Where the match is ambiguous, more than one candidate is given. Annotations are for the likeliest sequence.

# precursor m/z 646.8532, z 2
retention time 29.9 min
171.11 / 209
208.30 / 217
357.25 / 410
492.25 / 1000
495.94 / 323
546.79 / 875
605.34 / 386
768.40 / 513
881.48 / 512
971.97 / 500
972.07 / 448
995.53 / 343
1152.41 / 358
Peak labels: 171.11 internal IG | 492.25 y4+ | 546.79 y9++ | 605.34 y5+ | 768.40 y6+ | 881.48 y7+ | 995.53 y8+
Suggested sequence: SLPNLYIGPYR
Posterior probability: 99%
Monoisotopic mass: 1291.6925 Da
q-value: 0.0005
Measured neutral mass: 1291.692 Da
Residues the ladder does not order: S1-L2, G8-R11

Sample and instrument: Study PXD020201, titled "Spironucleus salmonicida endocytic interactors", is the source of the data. The specimen is from Spironucleus salmonicida. Enzyme: trypsin. The peptides were measured on Orbitrap Fusion Lumos.